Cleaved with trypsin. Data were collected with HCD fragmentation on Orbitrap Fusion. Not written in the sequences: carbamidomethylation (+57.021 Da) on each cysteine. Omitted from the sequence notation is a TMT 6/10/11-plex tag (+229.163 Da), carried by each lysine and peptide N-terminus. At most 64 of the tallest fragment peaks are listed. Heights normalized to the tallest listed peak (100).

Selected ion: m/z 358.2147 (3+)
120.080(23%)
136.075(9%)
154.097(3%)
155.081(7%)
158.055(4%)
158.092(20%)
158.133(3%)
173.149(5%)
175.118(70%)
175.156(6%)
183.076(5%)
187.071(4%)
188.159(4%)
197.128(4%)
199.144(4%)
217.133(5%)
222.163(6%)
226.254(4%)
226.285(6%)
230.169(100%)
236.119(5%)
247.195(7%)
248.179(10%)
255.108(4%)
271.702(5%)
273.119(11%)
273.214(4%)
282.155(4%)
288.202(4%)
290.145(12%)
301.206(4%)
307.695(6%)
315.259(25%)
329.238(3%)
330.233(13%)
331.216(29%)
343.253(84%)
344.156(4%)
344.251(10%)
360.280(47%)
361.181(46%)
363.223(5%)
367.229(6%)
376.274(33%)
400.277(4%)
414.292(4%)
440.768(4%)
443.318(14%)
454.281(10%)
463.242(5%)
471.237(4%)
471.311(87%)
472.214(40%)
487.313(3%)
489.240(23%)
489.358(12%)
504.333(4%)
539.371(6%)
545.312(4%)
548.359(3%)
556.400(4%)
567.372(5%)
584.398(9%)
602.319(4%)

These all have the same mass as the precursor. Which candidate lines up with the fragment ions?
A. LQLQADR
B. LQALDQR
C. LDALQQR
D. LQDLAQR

A, peptide LQLQADR. The number of matched b and y ions is 8 for A, 4 for B, 2 for C and 4 for D.

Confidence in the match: high, 99%
Identified fragments: {"y1-NH3": 158.092, "y1": 175.118, "internal AD": 187.071, "tag ion": 230.169, "y4-H2O^2": 236.119, "y2-NH3": 273.119, "y2": 290.145, "a1": 315.259, "b1": 343.253, "y3-NH3": 344.156, "y3": 361.181, "a2": 443.318, "b2-NH3": 454.281, "b2": 471.311, "y4-NH3": 472.214, "y4": 489.240, "a3": 556.400, "b3-NH3": 567.372, "b3": 584.398, "y5": 602.319}